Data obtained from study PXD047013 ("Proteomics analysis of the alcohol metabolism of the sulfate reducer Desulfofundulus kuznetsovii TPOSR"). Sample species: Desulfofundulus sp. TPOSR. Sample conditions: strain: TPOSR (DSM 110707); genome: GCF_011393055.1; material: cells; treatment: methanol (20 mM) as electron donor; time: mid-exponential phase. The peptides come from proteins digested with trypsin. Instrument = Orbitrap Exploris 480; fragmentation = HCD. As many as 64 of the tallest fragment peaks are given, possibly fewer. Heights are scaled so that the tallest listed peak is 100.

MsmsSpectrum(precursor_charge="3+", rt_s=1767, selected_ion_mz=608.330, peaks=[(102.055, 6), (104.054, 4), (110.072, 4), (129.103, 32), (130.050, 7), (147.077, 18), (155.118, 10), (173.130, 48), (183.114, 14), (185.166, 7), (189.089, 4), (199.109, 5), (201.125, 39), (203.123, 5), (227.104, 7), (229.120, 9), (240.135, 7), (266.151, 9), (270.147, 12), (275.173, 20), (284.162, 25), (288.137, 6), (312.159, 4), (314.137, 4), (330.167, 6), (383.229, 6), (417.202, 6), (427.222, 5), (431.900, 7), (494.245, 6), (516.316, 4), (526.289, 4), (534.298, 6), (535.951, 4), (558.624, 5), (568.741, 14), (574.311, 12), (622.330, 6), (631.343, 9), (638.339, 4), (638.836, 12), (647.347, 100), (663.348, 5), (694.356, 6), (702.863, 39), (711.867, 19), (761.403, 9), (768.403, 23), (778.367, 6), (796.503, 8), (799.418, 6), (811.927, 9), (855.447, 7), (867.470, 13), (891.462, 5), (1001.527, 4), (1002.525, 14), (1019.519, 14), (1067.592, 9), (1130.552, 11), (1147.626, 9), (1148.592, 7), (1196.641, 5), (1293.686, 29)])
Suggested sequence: LSTVEPESLVHDLQKQ
Match confidence: confident, 99%
Not ruled out: none in contention
Mods: none | Intensity explained: 70% | Cleavages seen: 13 of 15 | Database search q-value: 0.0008 | Protein match: Acetoin utilization protein AcuB (SAMN02745219_02864, A0A1M6KF41) | Precursor neutral mass: 1821.968 Da | Specificity: one end was not made by the enzyme
Peak identities:
- 147.077: y1+
- 275.173: y2+
- 516.316: y4+
- 631.343: y5+
- 768.403: y6+
- 867.470: y7+
- 1067.592: y9+
- 534.298: y9++
- 1196.641: y10+
- 1293.686: y11+
- 647.347: y11++
- 711.867: y12++
- 761.403: y13++
- 811.927: y14++
- 855.447: y15++
- 201.125: b2+
- 130.050: y1-NH3+
- 638.339: y11-H2O++
- 638.836: y11-NH3++
- 702.863: y12-H2O++
- 183.114: b2-H2O+
- 284.162: b3-H2O+
- 383.229: b4-H2O+
- 173.130: a2+
- 189.089: int ST
- 199.109: int EP-CO
- 227.104: int EP
- 229.120: int VE
- 312.159: int TVE-H2O
- 314.137: int PES
- 330.167: int TVE
- 417.202: int STVE
- 427.222: int TVEP
- 526.289: int PESLV
- 663.348: int PESLVH
- 102.055: imm. E
- 110.072: imm. H